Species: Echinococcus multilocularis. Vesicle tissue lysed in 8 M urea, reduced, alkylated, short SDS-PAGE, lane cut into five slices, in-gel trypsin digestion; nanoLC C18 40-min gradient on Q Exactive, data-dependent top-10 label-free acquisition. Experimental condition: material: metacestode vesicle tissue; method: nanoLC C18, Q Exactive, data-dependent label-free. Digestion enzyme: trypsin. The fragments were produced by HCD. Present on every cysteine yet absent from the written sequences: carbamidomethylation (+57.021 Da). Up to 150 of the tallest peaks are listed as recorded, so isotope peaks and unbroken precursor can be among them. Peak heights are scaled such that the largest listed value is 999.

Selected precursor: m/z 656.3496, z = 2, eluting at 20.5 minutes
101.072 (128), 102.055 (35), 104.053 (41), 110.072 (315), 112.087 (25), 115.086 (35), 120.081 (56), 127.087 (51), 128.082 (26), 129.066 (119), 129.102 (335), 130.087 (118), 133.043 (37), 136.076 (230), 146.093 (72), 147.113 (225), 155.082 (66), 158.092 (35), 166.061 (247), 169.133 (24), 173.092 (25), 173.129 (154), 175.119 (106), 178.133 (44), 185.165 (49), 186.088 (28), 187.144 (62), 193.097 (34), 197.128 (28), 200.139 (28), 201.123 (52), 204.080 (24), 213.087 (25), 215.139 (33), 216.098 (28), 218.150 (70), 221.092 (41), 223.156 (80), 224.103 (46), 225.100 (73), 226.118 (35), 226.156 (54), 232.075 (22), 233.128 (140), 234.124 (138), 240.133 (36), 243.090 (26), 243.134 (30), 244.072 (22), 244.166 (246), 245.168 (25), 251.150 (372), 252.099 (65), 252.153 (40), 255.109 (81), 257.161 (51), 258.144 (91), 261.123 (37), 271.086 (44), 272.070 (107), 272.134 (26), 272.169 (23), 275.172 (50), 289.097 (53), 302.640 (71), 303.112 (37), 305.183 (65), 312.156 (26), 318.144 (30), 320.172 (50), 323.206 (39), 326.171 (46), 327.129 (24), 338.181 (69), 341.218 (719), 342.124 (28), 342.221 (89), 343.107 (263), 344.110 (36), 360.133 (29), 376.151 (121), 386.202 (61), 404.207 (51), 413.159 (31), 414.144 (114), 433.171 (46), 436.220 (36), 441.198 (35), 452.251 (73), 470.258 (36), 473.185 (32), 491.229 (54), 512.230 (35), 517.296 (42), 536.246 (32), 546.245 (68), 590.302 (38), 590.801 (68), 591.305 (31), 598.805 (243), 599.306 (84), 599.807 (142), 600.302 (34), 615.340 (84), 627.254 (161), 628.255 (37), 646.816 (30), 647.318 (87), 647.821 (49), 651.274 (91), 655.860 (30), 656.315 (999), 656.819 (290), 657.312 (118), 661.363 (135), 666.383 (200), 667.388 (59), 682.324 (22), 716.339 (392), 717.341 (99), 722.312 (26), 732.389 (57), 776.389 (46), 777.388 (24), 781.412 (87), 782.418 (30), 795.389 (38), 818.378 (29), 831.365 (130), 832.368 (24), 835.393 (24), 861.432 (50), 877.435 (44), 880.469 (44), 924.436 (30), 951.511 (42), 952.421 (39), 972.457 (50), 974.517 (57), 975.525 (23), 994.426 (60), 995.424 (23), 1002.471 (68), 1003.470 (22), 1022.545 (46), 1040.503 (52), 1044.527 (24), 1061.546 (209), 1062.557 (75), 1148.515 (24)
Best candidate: IHSLESQLEQK
P(correct): 99%
Lower-ranked matches: none close
Chemical formula: C56H94N16O20
Calculated mass: 1310.6830 Da
Precursor mass error: +1.2 ppm
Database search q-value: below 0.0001
Taxon: Echinococcus multilocularis
Precursor neutral mass: 1310.685 Da
Order not fixed by the main ion series: I1-H2, S6-Q7, L8-E9
Peak identities: 101.072 = immonium Q; 102.055 = immonium E; 110.072 = immonium H; 129.102 = y1-H2O+; 130.087 = y1-NH3+; 147.113 = y1+; 223.156 = a2+; 251.150 = b2+; 252.153 = b2+ 13C; 257.161 = y2-H2O+; 258.144 = y2-NH3+; 275.172 = y2+; 320.172 = b3-H2O+; 338.181 = b3+; 386.202 = y3-H2O+; 517.296 = y4+; 590.801 = y10-H2O++; 591.305 = y10-H2O++ 13C; 732.389 = y6+; 795.389 = b7+; 861.432 = y7+; 974.517 = y8+; 975.525 = y8+ 13C; 1044.527 = y9-NH3+; 1061.546 = y9+; 1062.557 = y9+ 13C
Likely also present: QCAAVDPVEPPK (2+, m/z 655.82): 244.166 = y2+; 289.097 = b2+; 341.218 = y3+; 360.133 = b3+; 470.258 = y4+; 666.383 = y6+; 781.412 = y7+; 951.511 = y9+; 1022.545 = y10+